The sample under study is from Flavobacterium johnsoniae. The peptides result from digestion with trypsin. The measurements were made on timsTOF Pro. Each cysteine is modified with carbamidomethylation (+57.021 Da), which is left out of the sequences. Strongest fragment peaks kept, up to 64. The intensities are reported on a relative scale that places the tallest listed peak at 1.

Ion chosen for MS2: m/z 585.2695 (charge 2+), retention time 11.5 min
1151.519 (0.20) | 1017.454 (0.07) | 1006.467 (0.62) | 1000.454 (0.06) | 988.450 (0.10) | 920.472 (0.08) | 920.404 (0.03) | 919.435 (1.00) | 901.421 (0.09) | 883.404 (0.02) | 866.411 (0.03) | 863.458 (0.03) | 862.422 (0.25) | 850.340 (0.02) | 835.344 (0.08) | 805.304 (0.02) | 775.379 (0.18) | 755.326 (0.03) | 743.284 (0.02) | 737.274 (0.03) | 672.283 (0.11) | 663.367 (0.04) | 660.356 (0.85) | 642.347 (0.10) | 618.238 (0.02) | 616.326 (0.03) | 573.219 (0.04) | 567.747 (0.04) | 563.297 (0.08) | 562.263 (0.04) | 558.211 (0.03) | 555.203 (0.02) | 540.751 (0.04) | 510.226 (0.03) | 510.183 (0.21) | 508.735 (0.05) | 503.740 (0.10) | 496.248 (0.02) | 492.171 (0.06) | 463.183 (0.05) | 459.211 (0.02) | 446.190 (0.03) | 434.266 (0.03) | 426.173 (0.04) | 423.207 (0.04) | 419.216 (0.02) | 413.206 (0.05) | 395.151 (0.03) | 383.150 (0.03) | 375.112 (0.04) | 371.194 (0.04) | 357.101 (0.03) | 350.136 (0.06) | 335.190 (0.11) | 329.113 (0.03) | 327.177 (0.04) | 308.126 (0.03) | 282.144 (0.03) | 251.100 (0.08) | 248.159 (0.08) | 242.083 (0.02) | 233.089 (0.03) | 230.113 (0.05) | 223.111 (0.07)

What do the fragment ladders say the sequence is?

Charge 2+ and m/z 585.2695 put the neutral mass of the precursor at 1168.524 Da.

In the y series, reading runs from the C-terminus and begins at water plus a proton (19.018):
y2 248.159: +229.141 = maybe K + T; order not shown
y3 335.190: +87.031 = S
y4 434.266: +99.076 = V
y5 563.297: +129.031 = E
y6 660.356: +97.059 = P
y7 775.379: +115.023 = D
y8 862.422: +87.043 = S
y9 919.435: +57.013 = G
y10 1006.467: +87.032 = S
Going from the last y ion to the whole peptide (MH+): 163.06 = Y

The b series goes from the N-terminus, and its starting value is a proton (1.007):
b2 251.100: +250.093 = maybe S + Y; order not shown
b3 308.126: +57.026 = G
b4 395.151: +87.025 = S
b5 510.183: +115.032 = D
b(n) 835.344: +325.161 = a gap (residues unknown)
Gap from the last b ion to MH+ - H2O: 316.18 = a gap (residues unknown)

These singly charged ions give only part of the sequence: YSGSDPEVS[229.141].

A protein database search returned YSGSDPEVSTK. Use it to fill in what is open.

The gap of 229.141 is TK, calculated 229.143.
Its calculated mass is 1168.525 Da, and the precursor gives 1168.524.

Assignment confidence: 0.99
Peak labels: 919.435 y9, 660.356 y6, 1006.467 y10, 862.422 y8, 510.183 b5, 775.379 y7, 335.190 y3, 988.450 y10-H2O, 503.740 y10^2+, 642.347 y6-H2O, 901.421 y9-H2O, 248.159 y2, 835.344 b8, 563.297 y5, 251.100 b2, 223.111 a2, 492.171 b5-H2O, 413.206 internal PEVS, 233.089 b2-H2O, 395.151 b4, 434.266 y4, 308.126 b3